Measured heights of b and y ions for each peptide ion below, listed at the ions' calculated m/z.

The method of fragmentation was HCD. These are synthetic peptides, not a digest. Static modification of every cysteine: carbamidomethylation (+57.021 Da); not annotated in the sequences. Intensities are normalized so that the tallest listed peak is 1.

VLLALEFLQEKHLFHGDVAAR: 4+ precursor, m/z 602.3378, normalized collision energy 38
1250.675 (0.14) = y11+
1122.580 (0.49) = y10+
1041.050 (0.12) = y18++
1005.531 (0.26) = y17++
985.521 (0.40) = y9+
948.989 (0.34) = y16++
872.437 (0.71) = y8+
810.934 (0.41) = y14++
754.392 (0.24) = y13++
725.369 (0.67) = y7+
694.369 (0.16) = y18+++
690.363 (0.30) = y12++
670.690 (0.19) = y17+++
632.995 (0.12) = y16+++
625.841 (0.35) = y11++
589.981 (0.17) = y15+++
588.310 (0.63) = y6+
561.794 (0.47) = y10++
531.289 (0.21) = y5+
503.264 (0.09) = y13+++
493.264 (0.12) = y9++
436.722 (0.12) = y8++
416.262 (0.66) = y4+
363.188 (0.40) = y7++
326.244 (0.15) = b3+
213.160 (1.00) = b2+
175.119 (0.63) = y1+

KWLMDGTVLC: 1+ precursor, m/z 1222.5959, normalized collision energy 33
1044.555 (0.50) = b9+
931.471 (0.95) = b8+
832.402 (0.59) = b7+
795.338 (0.08) = y7+
731.354 (0.15) = b6+
674.333 (1.00) = b5+
559.306 (0.50) = b4+
428.266 (0.63) = b3+
391.201 (0.08) = y3+
315.182 (0.31) = b2+
292.133 (0.39) = y2+
179.048 (0.48) = y1+

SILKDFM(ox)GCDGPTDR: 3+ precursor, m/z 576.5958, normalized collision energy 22
1286.478 (0.01) = y11+
1240.534 (0.01) = b11+
1183.512 (0.01) = b10+
1068.485 (0.01) = b9+
908.455 (0.03) = b8+
877.347 (0.14) = y8+
851.433 (0.07) = b7+
820.874 (0.01) = y14++
820.325 (0.03) = y7+
764.332 (1.00) = y13++
707.790 (0.15) = y12++
704.398 (0.04) = b6+
660.295 (0.24) = y6+
643.742 (0.01) = y11++
620.770 (0.02) = b11++
592.260 (0.06) = b10++
586.229 (0.02) = y10++
557.329 (0.02) = b5+
545.268 (0.22) = y5+
534.746 (0.03) = b9++
512.695 (0.02) = y9++
488.246 (0.12) = y4+
454.731 (0.01) = b8++
442.302 (0.01) = b4+
439.177 (0.05) = y8++
426.220 (0.08) = b7++
410.666 (0.05) = y7++
391.194 (0.01) = y3+
330.651 (0.01) = y6++
314.207 (0.04) = b3+
290.146 (0.01) = y2+
273.138 (0.02) = y5++
244.627 (0.04) = y4++
201.123 (0.27) = b2+
175.119 (0.01) = y1+

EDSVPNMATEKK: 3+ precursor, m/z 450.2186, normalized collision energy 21
918.471 (0.02) = y8+
821.419 (0.01) = y7+
707.376 (0.02) = y6+
642.273 (0.01) = b6+
610.303 (0.02) = y11++
576.335 (0.02) = y5+
552.790 (0.06) = y10++
509.273 (0.04) = y9++
505.298 (0.02) = y4+
459.739 (1.00) = y8++
431.177 (0.01) = b4+
411.213 (0.01) = y7++
404.250 (0.01) = y3+
354.191 (0.01) = y6++
332.109 (0.01) = b3+
288.671 (0.01) = y5++
275.208 (0.02) = y2+
253.153 (0.01) = y4++
245.077 (0.01) = b2+
147.113 (0.01) = y1+
138.108 (0.01) = y2++

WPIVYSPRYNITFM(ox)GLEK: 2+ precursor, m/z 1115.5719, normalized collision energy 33
1490.779 (0.17) = b12+
1068.539 (0.31) = y9+
1022.532 (0.58) = y17++
892.945 (0.10) = b14++
841.412 (0.13) = y7+
746.387 (0.13) = b6+
740.365 (0.12) = y6+
659.355 (0.13) = b5+
593.296 (0.17) = y5+
496.292 (0.53) = b4+
446.261 (0.64) = y4+
397.223 (1.00) = b3+
389.239 (0.14) = y3+
284.139 (0.41) = b2+
276.155 (0.49) = y2+
147.113 (0.72) = y1+

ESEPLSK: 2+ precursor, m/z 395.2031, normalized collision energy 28
660.356 (0.07) = y6+
573.324 (0.07) = y5+
444.282 (1.00) = y4+
347.229 (0.15) = y3+
330.682 (0.01) = y6++
234.145 (0.49) = y2+
222.644 (0.11) = y4++
217.082 (0.04) = b2+
147.113 (0.19) = y1+

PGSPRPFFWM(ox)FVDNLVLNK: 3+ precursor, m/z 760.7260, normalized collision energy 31
1366.640 (0.06) = b11+
1219.572 (0.18) = b10+
1208.634 (0.16) = y10+
1092.059 (0.29) = y18++
1072.536 (0.29) = b9+
1061.599 (0.63) = y9+
1020.032 (0.16) = y16++
953.969 (0.07) = b16++
914.531 (0.56) = y8+
904.435 (0.28) = b15++
893.455 (0.05) = y14++
886.457 (0.71) = b8+
847.893 (0.30) = b14++
815.462 (0.75) = y7+
790.871 (0.15) = b13++
739.389 (0.56) = b7+
733.358 (0.19) = b12++
700.435 (0.20) = y6+
683.824 (0.32) = b11++
610.289 (1.00) = b10++
604.821 (0.05) = y10++
586.392 (0.07) = y5+
536.772 (0.40) = b9++
495.267 (0.12) = b5+
473.308 (0.29) = y4+
443.732 (0.13) = b8++
374.240 (0.65) = y3+
370.198 (0.04) = b7++
261.156 (0.66) = y2+
242.114 (0.22) = b3+
155.081 (0.27) = b2+
147.113 (0.21) = y1+

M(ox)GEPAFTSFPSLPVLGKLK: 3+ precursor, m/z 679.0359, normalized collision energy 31
1533.904 (0.02) = y14+
1386.836 (0.04) = y13+
1285.788 (0.12) = y12+
1198.756 (0.13) = y11+
1168.498 (0.02) = b11+
1051.687 (1.00) = y10+
984.413 (0.12) = b9+
954.635 (0.17) = y9+
867.603 (0.10) = y8+
851.501 (0.56) = y16++
837.345 (0.11) = b8+
802.974 (0.03) = y15++
767.456 (0.08) = y14++
754.519 (0.93) = y7+
750.313 (0.06) = b7+
693.921 (0.03) = y13++
657.466 (0.04) = y6+
649.265 (0.13) = b6+
599.882 (0.09) = y11++
558.397 (0.15) = y5+
526.347 (0.48) = y10++
502.197 (0.12) = b5+
445.313 (0.14) = y4+
434.305 (0.04) = y8++
431.159 (0.02) = b4+
377.763 (0.19) = y7++
334.107 (0.65) = b3+
260.197 (0.08) = y2+
205.064 (0.53) = b2+
147.113 (0.05) = y1+

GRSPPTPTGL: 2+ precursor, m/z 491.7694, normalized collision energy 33
851.437 (0.15) = b9+
794.416 (0.19) = b8+
693.368 (0.01) = b7+
682.377 (0.02) = y7+
596.315 (1.00) = b6+
585.324 (0.01) = y6+
495.267 (0.02) = b5+
488.271 (0.01) = y5+
426.222 (0.03) = b9++
398.215 (0.03) = b4+
397.711 (0.03) = b8++
387.224 (0.33) = y4+
347.188 (0.05) = b7++
301.162 (0.11) = b3+
298.661 (0.03) = b6++
290.171 (0.07) = y3+
248.137 (0.02) = b5++
214.130 (0.05) = b2+
189.123 (0.20) = y2+
132.102 (0.12) = y1+

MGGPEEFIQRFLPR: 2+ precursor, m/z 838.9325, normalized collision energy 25
1405.693 (0.70) = b12+
1145.541 (0.22) = b10+
744.902 (0.83) = y12++
603.343 (1.00) = y9++
538.822 (0.63) = y8++
532.324 (0.25) = y4+
272.172 (0.77) = y2+
175.119 (0.28) = y1+

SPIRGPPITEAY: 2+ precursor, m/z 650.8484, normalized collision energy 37
1119.616 (0.10) = b11+
1048.579 (0.43) = b10+
919.536 (0.21) = b9+
818.488 (0.56) = b8+
705.404 (0.07) = b7+
608.352 (0.09) = b6+
524.793 (0.04) = b10++
511.299 (0.15) = b5+
460.272 (0.08) = b9++
454.277 (0.22) = b4+
409.748 (0.09) = b8++
353.206 (0.71) = b7++
304.679 (0.41) = b6++
253.118 (0.31) = y2+
185.092 (0.10) = b2+
182.081 (1.00) = y1+